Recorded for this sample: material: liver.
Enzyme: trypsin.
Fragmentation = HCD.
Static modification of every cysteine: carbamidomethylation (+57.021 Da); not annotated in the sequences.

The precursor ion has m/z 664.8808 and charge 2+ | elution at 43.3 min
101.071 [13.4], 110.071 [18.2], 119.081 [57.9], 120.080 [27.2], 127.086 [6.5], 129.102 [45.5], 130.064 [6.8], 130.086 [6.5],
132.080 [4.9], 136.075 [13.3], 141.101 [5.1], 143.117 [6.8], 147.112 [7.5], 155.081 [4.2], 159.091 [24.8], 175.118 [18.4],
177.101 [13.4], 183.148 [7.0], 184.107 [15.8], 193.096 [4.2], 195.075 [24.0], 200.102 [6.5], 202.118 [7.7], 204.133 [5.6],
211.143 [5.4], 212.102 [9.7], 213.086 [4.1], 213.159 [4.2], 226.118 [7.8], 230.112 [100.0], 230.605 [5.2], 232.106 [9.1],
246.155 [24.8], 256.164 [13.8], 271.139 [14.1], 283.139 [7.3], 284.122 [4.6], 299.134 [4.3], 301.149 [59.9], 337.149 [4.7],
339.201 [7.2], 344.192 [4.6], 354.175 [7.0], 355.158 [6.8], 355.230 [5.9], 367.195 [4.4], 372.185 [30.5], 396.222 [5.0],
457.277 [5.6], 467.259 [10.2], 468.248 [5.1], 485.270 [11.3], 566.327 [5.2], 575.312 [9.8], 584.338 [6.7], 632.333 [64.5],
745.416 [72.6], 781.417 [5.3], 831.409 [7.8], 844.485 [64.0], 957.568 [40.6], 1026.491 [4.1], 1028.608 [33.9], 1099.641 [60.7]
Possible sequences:
1) TQAALVLGSLEAR (prob. 0.99)
Mods: none
Elemental formula: C57H101N17O19
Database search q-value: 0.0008
Precursor neutral mass: 1327.747 Da
Stretches of unproven order: T1-Q2, S9-E11
Assignments: 101.071 -> Q immonium, 175.118 -> y1, 200.102 -> internal QA, 202.118 -> a2, 212.102 -> b2-H2O, 213.086 -> b2-NH3, 213.159 -> internal LV, 230.112 -> b2, 246.155 -> y2, 256.164 -> internal AAL, 271.139 -> internal QAA, 283.139 -> b3-H2O, 284.122 -> b3-NH3, 301.149 -> b3, 344.192 -> a4, 354.175 -> b4-H2O, 355.158 -> b4-NH3, 355.230 -> internal AALV, 372.185 -> b4, 457.277 -> a5, 467.259 -> b5-H2O, 468.248 -> b5-NH3, 485.270 -> b5, 566.327 -> b6-H2O, 575.312 -> y5, 584.338 -> b6, 632.333 -> y6, 745.416 -> y7, 844.485 -> y8, 957.568 -> y9, 1028.608 -> y10, 1099.641 -> y11